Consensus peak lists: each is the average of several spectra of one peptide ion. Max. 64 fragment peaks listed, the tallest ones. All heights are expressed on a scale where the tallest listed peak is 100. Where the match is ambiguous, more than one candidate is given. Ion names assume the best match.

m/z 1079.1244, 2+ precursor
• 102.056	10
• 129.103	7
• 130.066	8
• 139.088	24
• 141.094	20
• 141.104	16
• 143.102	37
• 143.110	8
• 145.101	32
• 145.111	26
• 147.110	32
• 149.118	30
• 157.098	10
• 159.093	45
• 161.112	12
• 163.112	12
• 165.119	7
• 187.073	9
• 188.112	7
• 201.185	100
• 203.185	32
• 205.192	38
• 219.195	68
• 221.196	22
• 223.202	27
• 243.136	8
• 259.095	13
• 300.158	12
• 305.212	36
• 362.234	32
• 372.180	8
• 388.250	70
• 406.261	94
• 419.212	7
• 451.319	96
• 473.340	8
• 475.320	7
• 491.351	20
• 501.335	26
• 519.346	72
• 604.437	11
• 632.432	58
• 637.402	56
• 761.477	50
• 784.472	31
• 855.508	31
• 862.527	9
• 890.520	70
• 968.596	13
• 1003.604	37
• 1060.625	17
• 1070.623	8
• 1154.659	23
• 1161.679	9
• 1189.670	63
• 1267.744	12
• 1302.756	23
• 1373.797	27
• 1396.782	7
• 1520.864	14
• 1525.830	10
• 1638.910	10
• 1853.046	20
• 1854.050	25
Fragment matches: y1 = 451.319, y2 = 637.402, y3 = 784.472, y4 = 855.508, y5 = 968.596, y7 = 1154.659, y8 = 1267.744, y9 = 1396.782, y10 = 1525.830, y11 = 1638.910, b1 = 406.261, b2 = 519.346, b3 = 632.432, b4 = 761.477, b5 = 890.520, b6 = 1003.604, b7 = 1060.625, b8 = 1189.670, b9 = 1302.756, b10 = 1373.797, b11 = 1520.864, b2-H2O = 501.335, a2 = 491.351, a3 = 604.437, a5 = 862.527, a8 = 1161.679, parent-NH3++ = 1070.623, int. GE = 187.073, int. LE = 243.136, int. EE = 259.095, int. ELG = 300.158, int. LEE = 372.180, immonium E = 102.056, immonium W = 159.093, intact tag = 305.212
Proposed peptide: [iTRAQ8plex]-TILEELGEIAFWK[iTRAQ8plex]
Assignment confidence: 99%
Other possibilities: nothing close
Formula: C88[13C]14H161N21[15N]2O27 | Calculated monoisotopic mass: 2156.2343 Da | Share of listed intensity explained: 58% | Cleavages seen: 12 of 12 | From protein: Molybdopterin molybdenumtransferase (moeA, P12281) | Residues: 263-275 | Taxon: Escherichia coli | Residues whose order the peaks leave open: none

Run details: The sample was sourced from Escherichia coli. Note that fragmentation was by HCD.